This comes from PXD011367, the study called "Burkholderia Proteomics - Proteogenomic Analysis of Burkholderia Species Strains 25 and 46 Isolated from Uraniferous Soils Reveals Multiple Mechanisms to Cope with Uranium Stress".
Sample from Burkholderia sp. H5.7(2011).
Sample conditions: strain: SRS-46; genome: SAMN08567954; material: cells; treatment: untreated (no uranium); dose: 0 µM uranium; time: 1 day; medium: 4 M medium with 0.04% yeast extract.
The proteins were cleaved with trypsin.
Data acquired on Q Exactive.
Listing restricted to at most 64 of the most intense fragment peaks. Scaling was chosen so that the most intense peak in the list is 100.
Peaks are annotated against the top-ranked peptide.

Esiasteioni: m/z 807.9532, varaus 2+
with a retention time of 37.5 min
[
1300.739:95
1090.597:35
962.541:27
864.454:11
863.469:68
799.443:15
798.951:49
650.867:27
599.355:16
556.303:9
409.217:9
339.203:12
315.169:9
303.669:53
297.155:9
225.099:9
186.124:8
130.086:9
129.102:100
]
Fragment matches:
| m/z | ion |
|---|---|
| 409.217 | y3 +FSR |
| 863.469 | y8 |
| 962.541 | y9 +V |
| 1090.597 | y10 +Q |
| 1300.739 | y12 +PL |
| 650.867 | y12^2 |
| 315.169 | b3 +EGK |
| 297.155 | b3-H2O |
| 798.951 | prec-H2O^2 |
| 799.443 | prec-NH3^2 |
| 186.124 | internal GK |
| 339.203 | internal PLQ |
Rank 1: EGKPLQVGGQIVFSR
Confidence in the match: strong
Elemental formula: C72H119N21O21
Precursor mass error: +1.8 ppm
Share of listed intensity explained: 64%
Bonds covered: 5 of 14
Measured neutral mass: 1613.892 Da